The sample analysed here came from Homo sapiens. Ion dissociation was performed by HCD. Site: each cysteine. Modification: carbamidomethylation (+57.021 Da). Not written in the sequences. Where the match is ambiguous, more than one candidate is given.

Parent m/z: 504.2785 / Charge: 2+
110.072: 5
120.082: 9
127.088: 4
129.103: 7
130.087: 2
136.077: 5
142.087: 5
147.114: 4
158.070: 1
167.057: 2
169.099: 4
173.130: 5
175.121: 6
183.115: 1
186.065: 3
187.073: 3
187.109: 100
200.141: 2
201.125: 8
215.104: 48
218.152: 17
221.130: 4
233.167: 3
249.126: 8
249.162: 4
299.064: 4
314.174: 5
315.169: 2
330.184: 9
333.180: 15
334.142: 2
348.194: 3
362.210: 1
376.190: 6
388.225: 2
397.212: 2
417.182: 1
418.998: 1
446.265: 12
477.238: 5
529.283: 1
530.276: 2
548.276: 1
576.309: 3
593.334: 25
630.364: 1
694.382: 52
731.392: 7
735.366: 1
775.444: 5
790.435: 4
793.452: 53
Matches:
1. DVVTFIDAK | 99%
Modified residues: none
Formula: C46H74N10O15
Theoretical neutral mass: 1006.5335 Da
Share of listed intensity explained: 85%
Bond coverage: 7 of 8
Measured neutral mass: 1006.542 Da
Residues whose order the peaks leave open: D1-V2
Matched peaks: immonium F 120.082, y1-H2O 129.103, y1-NH3 130.087, y1 147.114, int DA 187.073, a2 187.109, y2-H2O 200.141, y2-NH3 201.125, b2 215.104, y2 218.152, int TF-CO 221.130, int TF 249.126, b3 314.174, y3-H2O 315.169, int VTF-H2O 330.184, y3 333.180, int VTF 348.194, int TFI 362.210, int FID 376.190, y7-H2O^2 388.225, b4-H2O 397.212, y4 446.265, int TFID 477.238, y5-NH3 576.309, y5 593.334, y6 694.382, y7-H2O 775.444, y7 793.452